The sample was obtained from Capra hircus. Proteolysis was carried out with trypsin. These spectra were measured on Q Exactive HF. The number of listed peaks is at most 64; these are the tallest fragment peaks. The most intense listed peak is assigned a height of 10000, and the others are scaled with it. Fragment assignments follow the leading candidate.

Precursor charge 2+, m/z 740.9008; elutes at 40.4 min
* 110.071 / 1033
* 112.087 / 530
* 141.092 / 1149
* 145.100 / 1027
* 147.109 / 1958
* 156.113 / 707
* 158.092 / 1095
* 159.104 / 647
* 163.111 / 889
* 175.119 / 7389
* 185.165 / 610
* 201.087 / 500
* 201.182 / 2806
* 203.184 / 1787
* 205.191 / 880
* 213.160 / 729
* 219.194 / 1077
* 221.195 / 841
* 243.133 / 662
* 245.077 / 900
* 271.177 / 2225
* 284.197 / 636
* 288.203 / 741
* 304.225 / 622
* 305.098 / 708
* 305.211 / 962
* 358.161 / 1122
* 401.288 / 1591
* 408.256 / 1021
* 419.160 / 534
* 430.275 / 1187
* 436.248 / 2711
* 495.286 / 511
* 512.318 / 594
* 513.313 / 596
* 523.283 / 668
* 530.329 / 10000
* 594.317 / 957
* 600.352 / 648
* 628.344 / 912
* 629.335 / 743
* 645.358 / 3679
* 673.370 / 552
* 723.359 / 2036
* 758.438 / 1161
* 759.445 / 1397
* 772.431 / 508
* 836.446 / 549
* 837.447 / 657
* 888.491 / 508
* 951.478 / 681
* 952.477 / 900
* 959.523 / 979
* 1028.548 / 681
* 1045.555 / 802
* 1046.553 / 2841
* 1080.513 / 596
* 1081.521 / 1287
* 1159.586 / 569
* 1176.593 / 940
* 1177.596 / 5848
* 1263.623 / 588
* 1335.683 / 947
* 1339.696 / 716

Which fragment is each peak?
530.329 -> y4, 175.119 -> y1, 645.358 -> y5, 436.248 -> b1, 271.177 -> y2-17, 723.359 -> b4, 401.288 -> y3, 758.438 -> y6, 358.161 -> internal-EIN(+0.98), 158.092 -> y1-17, 408.256 -> a1, 305.211 -> tag ion, 594.317 -> b3, 1176.593 -> b8-17, 245.077 -> internal-N(+0.98)E, 1045.555 -> y9, 288.203 -> y2, 951.478 -> b6, 523.283 -> b2, 243.133 -> internal-EI, 513.313 -> y4-17, 1080.513 -> b7, 512.318 -> y4-18, 836.446 -> b5, 112.087 -> imm. R-17, 495.286 -> a2, 201.087 -> internal-AE

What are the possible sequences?
#1 (+304.21)-MSAEIN(+0.98)EIIR: near certain

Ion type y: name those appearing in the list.
y1, y2, y3, y4, y5, y6 and y9.